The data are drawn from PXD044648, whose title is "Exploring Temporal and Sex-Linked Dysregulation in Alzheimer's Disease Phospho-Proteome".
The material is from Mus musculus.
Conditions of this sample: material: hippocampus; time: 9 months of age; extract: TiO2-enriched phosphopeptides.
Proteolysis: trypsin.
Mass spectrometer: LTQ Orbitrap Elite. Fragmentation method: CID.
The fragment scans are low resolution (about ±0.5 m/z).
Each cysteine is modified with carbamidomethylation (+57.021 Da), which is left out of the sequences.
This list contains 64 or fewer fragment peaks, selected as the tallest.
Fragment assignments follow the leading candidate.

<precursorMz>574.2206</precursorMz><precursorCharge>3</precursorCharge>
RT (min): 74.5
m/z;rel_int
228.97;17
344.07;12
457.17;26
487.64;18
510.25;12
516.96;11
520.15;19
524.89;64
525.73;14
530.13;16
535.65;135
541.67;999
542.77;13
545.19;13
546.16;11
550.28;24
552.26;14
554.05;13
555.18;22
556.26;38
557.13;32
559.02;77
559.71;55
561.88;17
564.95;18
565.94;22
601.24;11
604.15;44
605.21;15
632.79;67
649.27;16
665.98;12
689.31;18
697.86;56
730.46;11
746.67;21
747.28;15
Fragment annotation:
541.67  precursor-H3PO4+++
559.02  y9++
632.79  y10++
697.86  y12-H3PO4++
604.15  b5
457.17  b4
550.28  y9-H2O++
746.67  y12++
605.21  b5 isotope
Shortlist:
- DIDLFGS[+79.9663]DEEEEDK [99%]
PTMs: phosphorylation on S7; Molecular formula: C68H102N15O35P; Calculated mass: 1719.6400 Da; Mass error: -0.0 ppm; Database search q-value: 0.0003